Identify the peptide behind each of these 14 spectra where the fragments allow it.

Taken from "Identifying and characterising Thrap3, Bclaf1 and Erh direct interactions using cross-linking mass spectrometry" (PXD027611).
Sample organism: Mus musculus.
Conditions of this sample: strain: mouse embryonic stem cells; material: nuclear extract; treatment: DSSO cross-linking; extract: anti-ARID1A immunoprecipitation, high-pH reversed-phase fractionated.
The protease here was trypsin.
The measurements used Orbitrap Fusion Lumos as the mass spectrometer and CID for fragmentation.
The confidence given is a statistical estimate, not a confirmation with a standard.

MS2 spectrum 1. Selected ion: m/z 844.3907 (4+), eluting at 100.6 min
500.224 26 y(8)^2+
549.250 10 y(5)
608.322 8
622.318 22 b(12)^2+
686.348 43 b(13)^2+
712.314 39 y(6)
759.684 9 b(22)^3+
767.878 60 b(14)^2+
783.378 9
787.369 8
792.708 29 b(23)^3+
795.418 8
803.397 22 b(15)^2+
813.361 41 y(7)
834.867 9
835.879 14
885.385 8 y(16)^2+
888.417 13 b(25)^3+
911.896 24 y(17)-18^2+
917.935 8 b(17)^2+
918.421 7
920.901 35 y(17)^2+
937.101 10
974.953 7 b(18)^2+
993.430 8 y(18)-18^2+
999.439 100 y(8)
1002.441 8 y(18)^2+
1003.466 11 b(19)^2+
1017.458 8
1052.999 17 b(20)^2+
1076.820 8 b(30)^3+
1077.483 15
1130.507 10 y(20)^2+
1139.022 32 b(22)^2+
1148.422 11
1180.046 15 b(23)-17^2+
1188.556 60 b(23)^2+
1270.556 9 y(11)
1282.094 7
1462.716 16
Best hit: AVD(-h2o)AETAEKAFKQYANDNGVDGVWTYDDATK (0.30); or AVDAE(-h2o)TAEKAFKQYANDNGVDGVWTYDDATK (0.20); or AVDAETAE(-h2o)KAFKQYANDNGVDGVWTYDDATK (0.20); or AVDAET(-h2o)AEKAFKQYANDNGVDGVWTYDDATK (0.15)
These differ only in where the modification sits.

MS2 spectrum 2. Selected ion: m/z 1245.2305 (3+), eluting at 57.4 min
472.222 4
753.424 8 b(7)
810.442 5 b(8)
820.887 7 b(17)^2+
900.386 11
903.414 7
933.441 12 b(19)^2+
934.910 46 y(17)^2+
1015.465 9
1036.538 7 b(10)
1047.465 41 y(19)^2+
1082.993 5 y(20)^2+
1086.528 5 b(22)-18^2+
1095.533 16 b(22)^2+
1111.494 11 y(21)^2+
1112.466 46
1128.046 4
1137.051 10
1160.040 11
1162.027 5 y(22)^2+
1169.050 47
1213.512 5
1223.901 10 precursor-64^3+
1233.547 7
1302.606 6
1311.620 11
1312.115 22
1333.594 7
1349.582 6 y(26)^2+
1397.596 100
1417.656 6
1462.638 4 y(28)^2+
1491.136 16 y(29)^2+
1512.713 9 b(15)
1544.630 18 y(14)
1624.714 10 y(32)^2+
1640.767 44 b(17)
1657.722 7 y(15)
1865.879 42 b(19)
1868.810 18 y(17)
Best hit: VRTEPGIGPEGNM(ox)GTGAPQPNLMPSTPDSGM(diox)YSPSR (0.25); or VRTEPGIGPEGNM(ox)GTGAPQPNLM(diox)PSTPDSGMYSPSR (0.10)
These differ only in where the modification sits.

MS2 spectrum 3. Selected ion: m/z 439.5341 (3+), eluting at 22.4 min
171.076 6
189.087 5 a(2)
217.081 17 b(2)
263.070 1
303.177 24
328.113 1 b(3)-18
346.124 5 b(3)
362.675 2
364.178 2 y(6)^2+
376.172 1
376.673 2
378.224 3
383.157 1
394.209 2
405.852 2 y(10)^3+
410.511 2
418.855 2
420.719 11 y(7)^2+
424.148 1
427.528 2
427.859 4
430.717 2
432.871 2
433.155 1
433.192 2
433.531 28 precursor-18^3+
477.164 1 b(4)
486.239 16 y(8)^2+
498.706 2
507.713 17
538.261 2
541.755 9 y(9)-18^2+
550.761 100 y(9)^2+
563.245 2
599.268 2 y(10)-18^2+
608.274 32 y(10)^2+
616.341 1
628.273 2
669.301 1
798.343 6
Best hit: TDEMLHTDQRA (0.99)
Mods: none; Formula: C52H85N17O21S; Matched intensity: 71%

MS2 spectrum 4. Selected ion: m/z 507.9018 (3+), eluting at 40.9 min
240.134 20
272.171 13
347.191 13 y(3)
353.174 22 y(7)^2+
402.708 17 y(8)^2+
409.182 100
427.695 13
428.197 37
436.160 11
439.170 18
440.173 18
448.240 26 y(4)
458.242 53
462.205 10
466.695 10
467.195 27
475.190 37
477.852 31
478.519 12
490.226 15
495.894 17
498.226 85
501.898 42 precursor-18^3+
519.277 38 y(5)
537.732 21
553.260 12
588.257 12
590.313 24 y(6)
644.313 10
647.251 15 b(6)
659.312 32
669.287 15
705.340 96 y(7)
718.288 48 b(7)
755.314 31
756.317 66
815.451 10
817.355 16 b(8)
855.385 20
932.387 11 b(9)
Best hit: (fo)-GETTTEAVDAATAEK (0.25); or GETT(fo)TEAVDAATAEK (0.20); or GETTT(fo)EAVDAATAEK (0.20); or GET(fo)TTEAVDAATAEK (0.20)
These differ only in where the modification sits.

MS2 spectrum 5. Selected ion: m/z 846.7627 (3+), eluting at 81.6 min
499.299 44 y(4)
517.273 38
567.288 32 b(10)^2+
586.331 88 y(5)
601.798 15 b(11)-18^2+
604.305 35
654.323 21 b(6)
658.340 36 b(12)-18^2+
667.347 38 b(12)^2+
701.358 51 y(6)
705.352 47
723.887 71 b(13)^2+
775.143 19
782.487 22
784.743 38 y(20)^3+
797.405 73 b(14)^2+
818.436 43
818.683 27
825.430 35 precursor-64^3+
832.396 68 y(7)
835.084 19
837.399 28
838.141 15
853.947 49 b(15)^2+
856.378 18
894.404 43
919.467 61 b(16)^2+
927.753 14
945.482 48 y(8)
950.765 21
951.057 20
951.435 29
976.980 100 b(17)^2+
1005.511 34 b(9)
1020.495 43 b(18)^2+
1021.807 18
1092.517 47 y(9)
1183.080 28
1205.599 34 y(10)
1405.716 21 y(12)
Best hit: GEVRPDITHQSLLM(ox)LMDSPLNR (0.90)
Mods: oxidation on M14; Formula: C107H180N32O35S2; Matched intensity: 68%

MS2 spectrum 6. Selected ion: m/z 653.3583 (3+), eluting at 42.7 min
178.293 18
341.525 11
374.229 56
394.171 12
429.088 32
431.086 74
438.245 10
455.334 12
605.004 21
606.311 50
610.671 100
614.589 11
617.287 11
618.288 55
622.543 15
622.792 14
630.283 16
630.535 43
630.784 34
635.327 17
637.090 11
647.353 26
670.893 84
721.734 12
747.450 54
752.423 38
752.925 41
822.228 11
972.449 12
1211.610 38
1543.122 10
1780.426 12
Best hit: none found

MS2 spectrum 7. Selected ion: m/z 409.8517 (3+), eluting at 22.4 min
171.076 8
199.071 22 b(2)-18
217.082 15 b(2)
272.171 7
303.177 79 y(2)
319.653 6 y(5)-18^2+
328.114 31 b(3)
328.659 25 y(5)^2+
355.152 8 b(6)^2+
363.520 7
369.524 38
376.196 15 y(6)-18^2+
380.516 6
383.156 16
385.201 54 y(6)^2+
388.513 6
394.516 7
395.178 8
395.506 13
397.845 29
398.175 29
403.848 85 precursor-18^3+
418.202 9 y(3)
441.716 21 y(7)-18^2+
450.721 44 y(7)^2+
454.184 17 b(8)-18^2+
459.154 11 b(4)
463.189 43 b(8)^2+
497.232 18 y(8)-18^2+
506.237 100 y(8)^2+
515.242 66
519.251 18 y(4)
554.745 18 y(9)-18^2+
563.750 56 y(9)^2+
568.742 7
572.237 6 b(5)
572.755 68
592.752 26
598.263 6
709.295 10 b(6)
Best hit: TDE(-h2o)MLHTDQR (0.50); or TD(-h2o)EMLHTDQR (0.25); or T(-h2o)DEMLHTDQR (0.15)
These differ only in where the modification sits.

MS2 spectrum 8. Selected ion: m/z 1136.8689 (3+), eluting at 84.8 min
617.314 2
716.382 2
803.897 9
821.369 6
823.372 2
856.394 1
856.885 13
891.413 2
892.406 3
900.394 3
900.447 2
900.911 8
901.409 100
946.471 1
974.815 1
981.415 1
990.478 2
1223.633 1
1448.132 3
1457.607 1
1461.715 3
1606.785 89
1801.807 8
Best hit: unidentified

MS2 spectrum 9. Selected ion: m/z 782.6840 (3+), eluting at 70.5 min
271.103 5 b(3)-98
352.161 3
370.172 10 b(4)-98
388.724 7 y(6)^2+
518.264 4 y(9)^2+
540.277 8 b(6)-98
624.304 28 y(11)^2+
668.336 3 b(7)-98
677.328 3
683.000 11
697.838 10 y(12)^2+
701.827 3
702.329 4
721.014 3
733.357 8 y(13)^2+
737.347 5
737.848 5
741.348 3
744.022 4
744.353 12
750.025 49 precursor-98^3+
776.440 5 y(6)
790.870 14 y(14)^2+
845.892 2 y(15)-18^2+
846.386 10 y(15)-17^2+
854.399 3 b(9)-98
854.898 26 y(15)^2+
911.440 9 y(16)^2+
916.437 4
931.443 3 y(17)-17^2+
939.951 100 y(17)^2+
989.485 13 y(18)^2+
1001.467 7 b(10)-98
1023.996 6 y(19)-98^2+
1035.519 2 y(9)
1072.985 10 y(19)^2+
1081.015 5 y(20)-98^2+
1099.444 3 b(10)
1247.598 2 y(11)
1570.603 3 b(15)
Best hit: SNS(ph)VGIQDAFPDGSDPTFQKR (0.95)
Mods: phosphorylation on S3; Formula: C97H149N28O38P; Matched intensity: 86%

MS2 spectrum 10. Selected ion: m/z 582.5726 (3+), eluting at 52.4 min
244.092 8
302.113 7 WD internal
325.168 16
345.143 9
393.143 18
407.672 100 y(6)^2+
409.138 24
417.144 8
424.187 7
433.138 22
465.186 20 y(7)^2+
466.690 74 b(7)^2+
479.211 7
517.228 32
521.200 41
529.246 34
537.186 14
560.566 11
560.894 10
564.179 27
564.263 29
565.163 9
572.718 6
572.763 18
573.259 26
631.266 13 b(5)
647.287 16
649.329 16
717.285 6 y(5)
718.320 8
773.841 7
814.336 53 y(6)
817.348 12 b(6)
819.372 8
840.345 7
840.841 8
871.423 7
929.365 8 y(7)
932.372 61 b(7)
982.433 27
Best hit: SREEEWDPEY(ph)TPK (0.65); or SREEEWDPEYT(ph)PK (0.15)
These differ only in where the modification sits.

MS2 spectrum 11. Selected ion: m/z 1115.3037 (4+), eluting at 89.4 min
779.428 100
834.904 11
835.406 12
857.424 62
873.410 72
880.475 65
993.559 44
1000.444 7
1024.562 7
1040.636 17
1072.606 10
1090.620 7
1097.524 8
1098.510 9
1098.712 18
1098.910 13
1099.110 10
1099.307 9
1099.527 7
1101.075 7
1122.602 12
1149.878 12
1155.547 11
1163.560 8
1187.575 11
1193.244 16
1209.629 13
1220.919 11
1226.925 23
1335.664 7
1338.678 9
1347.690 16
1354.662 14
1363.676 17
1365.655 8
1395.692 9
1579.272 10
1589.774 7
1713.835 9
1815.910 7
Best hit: no reliable match

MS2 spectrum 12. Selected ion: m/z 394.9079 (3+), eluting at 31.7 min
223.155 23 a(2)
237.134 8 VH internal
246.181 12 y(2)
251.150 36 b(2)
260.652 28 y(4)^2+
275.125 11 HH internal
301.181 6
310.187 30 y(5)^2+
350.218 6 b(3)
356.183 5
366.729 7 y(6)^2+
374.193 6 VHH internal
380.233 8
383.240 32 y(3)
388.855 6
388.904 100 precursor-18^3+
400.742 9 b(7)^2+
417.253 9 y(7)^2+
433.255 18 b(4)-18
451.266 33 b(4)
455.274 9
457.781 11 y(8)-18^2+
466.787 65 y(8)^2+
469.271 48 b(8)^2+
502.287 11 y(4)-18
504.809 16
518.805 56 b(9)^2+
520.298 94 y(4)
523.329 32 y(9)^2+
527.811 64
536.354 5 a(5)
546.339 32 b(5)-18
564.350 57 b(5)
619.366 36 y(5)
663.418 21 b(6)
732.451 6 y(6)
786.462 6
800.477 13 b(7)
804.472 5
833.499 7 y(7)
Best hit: HIVTIVHHVK (0.99)
Mods: none; Formula: C55H91N17O12; Matched intensity: 87%

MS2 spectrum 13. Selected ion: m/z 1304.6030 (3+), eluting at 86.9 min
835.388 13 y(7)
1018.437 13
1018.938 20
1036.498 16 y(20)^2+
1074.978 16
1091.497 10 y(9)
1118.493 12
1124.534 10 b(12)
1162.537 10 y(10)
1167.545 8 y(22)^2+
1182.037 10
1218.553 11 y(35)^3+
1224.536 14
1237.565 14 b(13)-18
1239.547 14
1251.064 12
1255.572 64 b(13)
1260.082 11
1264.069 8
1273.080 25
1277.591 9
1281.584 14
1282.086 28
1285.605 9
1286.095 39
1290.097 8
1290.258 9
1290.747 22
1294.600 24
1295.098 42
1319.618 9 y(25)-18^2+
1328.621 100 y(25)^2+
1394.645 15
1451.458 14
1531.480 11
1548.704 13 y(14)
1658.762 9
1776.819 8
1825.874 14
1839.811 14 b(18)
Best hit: VSAPPGSSAQQNMPPQMMGGPIQASAEVAQQGTMWQGR with an M+1 precursor (0.55)

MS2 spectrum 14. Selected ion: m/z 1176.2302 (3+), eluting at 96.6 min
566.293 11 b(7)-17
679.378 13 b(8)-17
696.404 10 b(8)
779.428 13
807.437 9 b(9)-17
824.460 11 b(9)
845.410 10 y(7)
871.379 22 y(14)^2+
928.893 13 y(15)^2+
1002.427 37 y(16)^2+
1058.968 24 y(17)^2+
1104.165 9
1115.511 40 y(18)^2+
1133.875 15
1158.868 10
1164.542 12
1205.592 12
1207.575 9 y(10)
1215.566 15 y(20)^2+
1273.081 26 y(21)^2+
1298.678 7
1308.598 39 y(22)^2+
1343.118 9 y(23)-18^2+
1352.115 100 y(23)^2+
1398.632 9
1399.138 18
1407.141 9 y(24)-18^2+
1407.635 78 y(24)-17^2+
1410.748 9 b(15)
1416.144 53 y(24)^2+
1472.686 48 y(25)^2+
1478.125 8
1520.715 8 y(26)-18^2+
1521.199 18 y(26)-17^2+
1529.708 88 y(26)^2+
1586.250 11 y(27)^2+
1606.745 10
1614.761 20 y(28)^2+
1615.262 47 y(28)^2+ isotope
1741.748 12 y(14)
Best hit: AGGLGLNLQSADTVIIFDSDW(diox)NPHQDLQAQDR (0.85)
Mods: dioxidation on W21; Formula: C151H232N44O54; Matched intensity: 87%